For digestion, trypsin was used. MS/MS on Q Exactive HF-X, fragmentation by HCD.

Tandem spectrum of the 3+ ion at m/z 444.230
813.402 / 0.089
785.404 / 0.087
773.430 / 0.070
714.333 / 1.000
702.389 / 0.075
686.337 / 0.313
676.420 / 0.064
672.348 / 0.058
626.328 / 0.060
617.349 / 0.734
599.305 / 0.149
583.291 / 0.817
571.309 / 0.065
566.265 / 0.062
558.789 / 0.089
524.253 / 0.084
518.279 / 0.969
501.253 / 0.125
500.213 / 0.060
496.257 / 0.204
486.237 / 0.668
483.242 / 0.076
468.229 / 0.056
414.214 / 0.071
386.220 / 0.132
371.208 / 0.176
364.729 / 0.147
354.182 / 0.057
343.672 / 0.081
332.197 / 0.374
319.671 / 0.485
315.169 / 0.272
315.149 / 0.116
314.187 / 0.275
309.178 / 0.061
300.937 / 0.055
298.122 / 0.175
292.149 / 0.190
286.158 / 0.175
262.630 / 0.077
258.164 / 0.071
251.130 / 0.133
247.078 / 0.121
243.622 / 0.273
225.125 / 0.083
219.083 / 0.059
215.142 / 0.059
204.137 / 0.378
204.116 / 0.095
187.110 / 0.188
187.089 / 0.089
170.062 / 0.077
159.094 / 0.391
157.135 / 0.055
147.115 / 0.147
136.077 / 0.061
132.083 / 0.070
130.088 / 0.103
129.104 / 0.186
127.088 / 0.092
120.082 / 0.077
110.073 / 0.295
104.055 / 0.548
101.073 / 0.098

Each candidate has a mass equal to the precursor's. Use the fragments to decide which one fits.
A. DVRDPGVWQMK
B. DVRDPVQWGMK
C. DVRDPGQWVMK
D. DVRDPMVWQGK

D; DVRDPMVWQGK.

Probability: 99%
Peak assignments:
* 714.333 = b6
* 518.279 = y4
* 583.291 = b5
* 617.349 = y5
* 486.237 = b4
* 104.055 = Imm-M
* 159.094 = Imm-W
* 204.137 = y2
* 332.197 = y3
* 686.337 = a6
* 314.187 = y3-H2O
* 243.622 = b4^2
* 315.169 = y3-NH3
* 292.149 = b5^2
* 187.110 = a2
* 129.104 = y1-H2O
* 371.208 = b3
* 286.158 = internal-VW
* 147.115 = y1
* 251.130 = y4-NH3^2
* 501.253 = y4-NH3
* 315.149 = internal-WQ
* 130.088 = y1-NH3
* 101.073 = Imm-Q
* 558.789 = y9^2
* 813.402 = b7
* 785.404 = a7
* 258.164 = internal-VW-CO
* 566.265 = b5-NH3
* 309.178 = y5^2
* 354.182 = b3-NH3
* 468.229 = b4-H2O